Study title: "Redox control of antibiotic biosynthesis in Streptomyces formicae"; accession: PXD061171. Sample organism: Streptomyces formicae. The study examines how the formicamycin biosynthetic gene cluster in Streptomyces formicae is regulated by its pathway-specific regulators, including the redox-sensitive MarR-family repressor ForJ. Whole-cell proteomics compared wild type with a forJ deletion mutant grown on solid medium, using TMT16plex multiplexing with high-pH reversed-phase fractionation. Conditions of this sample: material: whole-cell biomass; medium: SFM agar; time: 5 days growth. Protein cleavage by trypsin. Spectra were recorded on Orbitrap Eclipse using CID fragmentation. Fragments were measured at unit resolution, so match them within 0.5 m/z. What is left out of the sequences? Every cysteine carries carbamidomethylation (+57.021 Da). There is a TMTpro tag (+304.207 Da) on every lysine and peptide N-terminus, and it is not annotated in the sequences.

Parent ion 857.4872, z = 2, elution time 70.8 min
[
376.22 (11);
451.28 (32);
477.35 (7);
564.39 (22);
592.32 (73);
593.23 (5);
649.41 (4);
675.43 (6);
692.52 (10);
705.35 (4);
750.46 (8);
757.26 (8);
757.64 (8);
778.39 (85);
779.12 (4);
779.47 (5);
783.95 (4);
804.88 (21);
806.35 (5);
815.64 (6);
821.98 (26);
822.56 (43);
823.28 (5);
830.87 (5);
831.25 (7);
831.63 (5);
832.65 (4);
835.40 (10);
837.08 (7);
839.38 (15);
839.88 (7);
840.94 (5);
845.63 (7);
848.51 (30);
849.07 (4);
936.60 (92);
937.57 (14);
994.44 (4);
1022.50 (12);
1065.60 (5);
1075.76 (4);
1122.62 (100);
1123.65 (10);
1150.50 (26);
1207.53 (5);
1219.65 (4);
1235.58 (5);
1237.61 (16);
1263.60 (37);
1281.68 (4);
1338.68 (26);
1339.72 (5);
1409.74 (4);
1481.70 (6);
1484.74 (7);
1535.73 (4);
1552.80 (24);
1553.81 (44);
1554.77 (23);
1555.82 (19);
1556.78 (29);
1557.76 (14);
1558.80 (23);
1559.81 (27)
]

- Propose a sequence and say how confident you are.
    ATDGEPFQLK (confidence 0.99)

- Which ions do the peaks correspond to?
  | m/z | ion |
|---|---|
| 451.28 | y1 |
| 564.39 | y2 |
| 692.52 | y3 |
| 839.38 | y4 |
| 936.60 | y5 |
| 1065.60 | y6 |
| 1122.62 | y7 |
| 1237.61 | y8 |
| 1338.68 | y9 |
| 376.22 | b1 |
| 477.35 | b2 |
| 592.32 | b3 |
| 649.41 | b4 |
| 778.39 | b5 |
| 1022.50 | b7 |
| 1150.50 | b8 |
| 1263.60 | b9 |
| 675.43 | y3-NH3 |
| 1219.65 | y8-H2O |
| 750.46 | a5 |
| 994.44 | a7 |
| 1235.58 | a9 |
| 848.51 | precursor-H2O++ |
| 593.23 | b3 M+1 |
| 937.57 | y5 M+1 |
| 1123.65 | y7 M+1 |
| 1339.72 | y9 M+1 |